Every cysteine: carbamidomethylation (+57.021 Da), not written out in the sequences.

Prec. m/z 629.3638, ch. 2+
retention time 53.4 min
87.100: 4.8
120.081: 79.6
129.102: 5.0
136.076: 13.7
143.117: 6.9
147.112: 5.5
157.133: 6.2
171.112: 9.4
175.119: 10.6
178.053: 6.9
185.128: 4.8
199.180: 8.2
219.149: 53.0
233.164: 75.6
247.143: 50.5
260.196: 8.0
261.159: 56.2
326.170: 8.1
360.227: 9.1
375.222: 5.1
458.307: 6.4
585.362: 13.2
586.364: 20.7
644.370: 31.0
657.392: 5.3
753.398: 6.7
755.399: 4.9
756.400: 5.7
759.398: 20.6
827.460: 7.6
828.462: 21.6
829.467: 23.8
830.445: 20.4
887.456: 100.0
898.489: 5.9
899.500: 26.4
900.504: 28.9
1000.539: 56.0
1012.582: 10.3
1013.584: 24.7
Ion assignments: 147.112 y1 | 260.196 y2 | 375.222 y3 | 585.362 y5 | 827.460 y8 | 898.489 y9 | 247.143 b2 | 360.227 b3 | 129.102 y1-H2O | 219.149 a2 | 326.170 internal PID | 120.081 Imm-F
Call: VFLAGNAPIDLK - 99%
Modified residues: none; Chemical formula: C59H96N14O16; Theoretical neutral mass: 1256.7129 Da; Explained intensity: 29%; Protein match: Luciferase family protein (RAM_03290, A0A9R0U642); Residues: 261-272; Species: Amycolatopsis mediterranei; Neutral mass: 1256.713 Da; Residues the ladder does not order: V1-F2, G5-A7, P8-I9

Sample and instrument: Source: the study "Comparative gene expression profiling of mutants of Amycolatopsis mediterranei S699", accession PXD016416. The specimen is from Amycolatopsis mediterranei S699. Sample details: material: cells. Digestion protease: trypsin. Acquisition was done on Q Exactive.